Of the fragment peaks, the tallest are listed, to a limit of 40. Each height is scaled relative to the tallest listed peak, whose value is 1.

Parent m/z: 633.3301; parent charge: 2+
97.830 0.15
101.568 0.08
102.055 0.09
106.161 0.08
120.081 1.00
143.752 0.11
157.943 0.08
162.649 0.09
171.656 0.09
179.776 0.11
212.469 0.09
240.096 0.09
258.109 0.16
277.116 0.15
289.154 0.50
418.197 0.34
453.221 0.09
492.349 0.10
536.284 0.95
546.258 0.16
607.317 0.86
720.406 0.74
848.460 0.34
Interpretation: [+27.9949]-LFEQLAPTYR 90%
Modifications: formylation on the N-terminus; Molecular formula: C59H88N14O17; Precursor mass error: +0.4 ppm; Matched intensity: 83%; Residues the ladder does not order: L1-F2, P7-R10
Fragment annotation:
y4+ 536.284
y5+ 607.317
y6+ 720.406
y7+ 848.460
b2+ 289.154
b3+ 418.197
b4+ 546.258
EQ-H2O internal 240.096
EQ internal 258.109
FE internal 277.116
immonium E 102.055
immonium F 120.081

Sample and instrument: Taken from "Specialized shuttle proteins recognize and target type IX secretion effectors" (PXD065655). This one is from Flavobacterium johnsoniae. Conditions of this sample: strain: CJ1827 (streptomycin-resistant derivative of ATCC 17061); material: cell lysate; medium: Casitone Yeast Extract (CYE); extract: anti-GFP co-immunoprecipitation after DSSO cross-linking. The proteins underwent trypsin digestion. The mass spectrometer was Q Exactive Plus. Where isotope peaks gave a fragment's charge, it was converted to its singly charged m/z.